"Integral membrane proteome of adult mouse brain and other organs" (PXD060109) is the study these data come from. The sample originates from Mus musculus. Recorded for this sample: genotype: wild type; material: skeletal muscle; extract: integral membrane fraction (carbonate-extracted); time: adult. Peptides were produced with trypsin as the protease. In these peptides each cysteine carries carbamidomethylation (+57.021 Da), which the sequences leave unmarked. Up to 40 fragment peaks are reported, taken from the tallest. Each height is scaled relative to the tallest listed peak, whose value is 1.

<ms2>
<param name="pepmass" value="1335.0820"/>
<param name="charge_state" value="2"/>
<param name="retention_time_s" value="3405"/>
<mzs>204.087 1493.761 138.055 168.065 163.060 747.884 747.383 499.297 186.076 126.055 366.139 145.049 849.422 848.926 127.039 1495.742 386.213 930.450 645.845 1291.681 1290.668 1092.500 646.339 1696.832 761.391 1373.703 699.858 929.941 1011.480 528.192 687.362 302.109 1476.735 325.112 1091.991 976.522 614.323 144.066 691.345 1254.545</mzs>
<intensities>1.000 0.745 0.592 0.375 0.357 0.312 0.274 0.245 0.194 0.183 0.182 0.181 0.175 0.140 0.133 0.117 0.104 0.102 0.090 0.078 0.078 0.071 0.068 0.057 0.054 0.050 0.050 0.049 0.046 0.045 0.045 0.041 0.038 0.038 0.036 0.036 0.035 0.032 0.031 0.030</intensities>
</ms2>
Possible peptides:
  TN[+1378.4757]VSKFDLPNR | high, 90%
Formula: C108H177N19O58 | Precursor error: +0.4 ppm | Matched intensity: 78% | Cleavages seen: 5 of 10 | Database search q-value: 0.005 | Observed mass: 2668.149 Da | Order taken from the database: T1-V3, S4-K5, P9-R11
What each peak is: 204.087 oxonium HexNAc | 1493.761 Y1 | 138.055 oxonium HexNAc fragment | 168.065 oxonium HexNAc-2H2O | 747.884 Y1++ isotope | 747.383 Y1++ | 499.297 y4 | 186.076 oxonium HexNAc-H2O | 366.139 oxonium HexHexNAc | 849.422 Y2++ isotope | 848.926 Y2++ | 386.213 y3 | 930.450 Y3++ isotope | 645.845 Y0++ | 1291.681 Y0 isotope | 1290.668 Y0 | 1092.500 Y5++ isotope | 1696.832 Y2 | 761.391 y6 | 929.941 Y3++ | 528.192 oxonium Hex2HexNAc | 1091.991 Y5++ | 976.522 y8 | 614.323 y5 | 144.066 oxonium HexNAc fragment